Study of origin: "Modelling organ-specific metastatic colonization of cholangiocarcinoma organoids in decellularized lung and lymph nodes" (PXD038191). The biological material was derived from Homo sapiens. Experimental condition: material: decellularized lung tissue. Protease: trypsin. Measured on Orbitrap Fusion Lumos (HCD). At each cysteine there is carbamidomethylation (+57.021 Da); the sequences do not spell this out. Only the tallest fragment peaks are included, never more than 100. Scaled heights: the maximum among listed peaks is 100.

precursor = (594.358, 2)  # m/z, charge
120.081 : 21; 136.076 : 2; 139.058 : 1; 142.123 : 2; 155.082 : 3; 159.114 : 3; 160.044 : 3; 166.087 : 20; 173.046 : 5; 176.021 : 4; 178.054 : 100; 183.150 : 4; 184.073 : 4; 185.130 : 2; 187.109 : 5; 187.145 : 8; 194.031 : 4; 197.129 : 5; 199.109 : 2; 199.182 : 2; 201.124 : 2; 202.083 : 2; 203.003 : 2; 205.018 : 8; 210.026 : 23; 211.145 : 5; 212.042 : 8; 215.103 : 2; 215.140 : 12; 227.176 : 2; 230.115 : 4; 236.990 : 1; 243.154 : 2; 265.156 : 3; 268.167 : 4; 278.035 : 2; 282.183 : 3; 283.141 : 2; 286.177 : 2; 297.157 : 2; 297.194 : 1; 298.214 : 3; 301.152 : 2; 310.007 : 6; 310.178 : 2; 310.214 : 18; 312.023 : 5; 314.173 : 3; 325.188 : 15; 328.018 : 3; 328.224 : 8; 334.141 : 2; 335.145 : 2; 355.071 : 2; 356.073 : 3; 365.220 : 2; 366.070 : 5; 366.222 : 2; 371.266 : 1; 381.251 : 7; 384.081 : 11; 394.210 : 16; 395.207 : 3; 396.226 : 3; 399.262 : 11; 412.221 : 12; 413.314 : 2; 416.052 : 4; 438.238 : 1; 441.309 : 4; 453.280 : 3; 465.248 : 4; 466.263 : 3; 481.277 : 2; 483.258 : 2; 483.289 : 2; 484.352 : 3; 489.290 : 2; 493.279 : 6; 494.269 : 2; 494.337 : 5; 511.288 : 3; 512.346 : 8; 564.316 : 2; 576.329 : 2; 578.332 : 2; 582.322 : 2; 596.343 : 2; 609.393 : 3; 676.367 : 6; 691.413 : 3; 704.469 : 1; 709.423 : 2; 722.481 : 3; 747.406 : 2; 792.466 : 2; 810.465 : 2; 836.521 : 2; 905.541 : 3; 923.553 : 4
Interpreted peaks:
immonium F	120.081
y1	166.087
a2	187.145
b2-18	197.129
b2	215.140
y2	265.156
int LAP	282.183
int NSV-18	283.141
int LLA	298.214
int NSV	301.152
b3-18	310.214
int PLN	325.188
b3	328.224
int APLN	396.226
int TLLA	399.262
int PLNS	412.221
a4	413.314
b4	441.309
a5	484.352
b5-18	494.337
int PLNSV	511.288
b5	512.346
b6	609.393
y6	676.367
b7-18	704.469
b7	722.481
y7	747.406
b8	836.521
b9-18	905.541
b9	923.553
Top hit: LTLLAPLNSVF
P(correct): 0.99
Next best: -
Molecular formula: C57H94N12O15
Intensity explained: 36%
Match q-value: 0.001
Cleavage: one end was not made by the enzyme
Order taken from the database: L1-T2